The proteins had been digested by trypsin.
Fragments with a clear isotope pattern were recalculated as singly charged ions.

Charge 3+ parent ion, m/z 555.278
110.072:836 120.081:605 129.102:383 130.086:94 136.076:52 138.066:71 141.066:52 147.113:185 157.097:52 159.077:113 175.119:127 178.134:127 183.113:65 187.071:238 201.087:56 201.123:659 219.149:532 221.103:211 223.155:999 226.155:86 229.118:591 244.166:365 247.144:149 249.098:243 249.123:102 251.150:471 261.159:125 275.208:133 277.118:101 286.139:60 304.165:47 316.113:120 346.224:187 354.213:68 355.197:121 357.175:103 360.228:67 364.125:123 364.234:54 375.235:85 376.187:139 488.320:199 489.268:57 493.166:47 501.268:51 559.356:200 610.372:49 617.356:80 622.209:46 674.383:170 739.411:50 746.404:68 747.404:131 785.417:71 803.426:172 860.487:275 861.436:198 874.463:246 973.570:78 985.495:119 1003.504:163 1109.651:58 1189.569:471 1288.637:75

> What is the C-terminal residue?
Lysine, i.e. K.

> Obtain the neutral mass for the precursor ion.
1662.812 Da, i.e. (m/z − 1.00728) × 3.

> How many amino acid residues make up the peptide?
Length: 16 residues.

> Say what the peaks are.
120.081: F immonium
129.102: y1-H2O
130.086: y1-NH3
147.113: y1
201.123: a2
229.118: b2
275.208: y2
286.139: internal VGE
304.165: internal FVG
316.113: internal GEE
376.187: b3
488.320: y5
559.356: y6
674.383: y7
785.417: y8-H2O
803.426: y8
874.463: y9
985.495: y10-H2O
1003.504: y10
1189.569: y12
1288.637: y13

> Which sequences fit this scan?
1. VEFVGEEAEDAGGVKK 0.99